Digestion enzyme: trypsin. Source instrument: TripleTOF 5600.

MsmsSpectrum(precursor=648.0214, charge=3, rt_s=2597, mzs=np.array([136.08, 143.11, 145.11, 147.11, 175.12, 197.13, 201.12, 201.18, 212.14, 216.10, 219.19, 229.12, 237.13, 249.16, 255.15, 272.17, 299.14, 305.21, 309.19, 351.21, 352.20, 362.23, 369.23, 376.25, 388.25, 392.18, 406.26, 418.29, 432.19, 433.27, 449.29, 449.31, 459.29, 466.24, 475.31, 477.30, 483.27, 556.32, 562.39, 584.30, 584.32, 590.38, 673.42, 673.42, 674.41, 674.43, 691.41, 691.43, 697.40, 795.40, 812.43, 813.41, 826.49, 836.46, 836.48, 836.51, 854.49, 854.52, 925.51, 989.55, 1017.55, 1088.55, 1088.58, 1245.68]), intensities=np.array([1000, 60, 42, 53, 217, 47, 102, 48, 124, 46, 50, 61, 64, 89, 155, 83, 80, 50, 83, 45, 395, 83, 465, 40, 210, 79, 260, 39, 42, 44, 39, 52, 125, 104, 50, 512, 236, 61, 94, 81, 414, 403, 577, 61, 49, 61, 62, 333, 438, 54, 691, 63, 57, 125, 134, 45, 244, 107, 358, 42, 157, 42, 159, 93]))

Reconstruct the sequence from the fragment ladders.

The precursor has m/z 648.0214 and charge 3+, which gives a neutral mass of 1941.042 Da.

y ions: C-terminus first, starting mass water plus a proton (19.018):
y1 175.12: +156.10 = R
y2 272.17: +97.05 = P
y3 369.23: +97.06 = P
y4 483.27: +114.04 = N
y5 584.32: +101.05 = T
y6 697.40: +113.08 = L/I
y7 812.43: +115.03 = D
y8 925.51: +113.08 = L/I
y9 1088.58: +163.07 = Y
Interval from the last y ion to the full peptide (MH+): 853.47 = a stretch of undetermined residues

b series, read from the N-terminus, beginning at a proton (1.007):
b1 406.26: +405.25 = T with the terminal +304.21
b2 477.30: +71.04 = A
b3 590.38: +113.08 = L/I
b4 691.43: +101.05 = T
b5 854.49: +163.06 = Y
b6 1017.55: +163.06 = Y
b8 1245.68: +228.13 = a gap, perhaps D + L/I, or E + V

The matched peptide is (+304.21)-TALTYYLDITNPPR, calculated mass 1941.051 Da. The ladders do not distinguish L from I.

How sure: 99%
Fragment ions: 136.08 imm(Y) | 175.12 y1 | 201.12 int. LD-CO | 216.10 int. TN | 229.12 int. LD | 255.15 y2-NH3 | 272.17 y2 | 351.21 y3-H2O | 352.20 y3-NH3 | 369.23 y3 | 392.18 int. YLD | 406.26 b1 | 449.31 a2 | 459.29 b2-H2O | 466.24 y4-NH3 | 477.30 b2 | 483.27 y4 | 562.39 a3 | 584.32 y5 | 590.38 b3 | 673.42 b4-H2O | 691.43 b4 | 697.40 y6 | 795.40 y7-NH3 | 812.43 y7 | 826.49 a5 | 836.48 b5-H2O | 854.49 b5 | 925.51 y8 | 1017.55 b6 | 1088.58 y9 | 1245.68 b8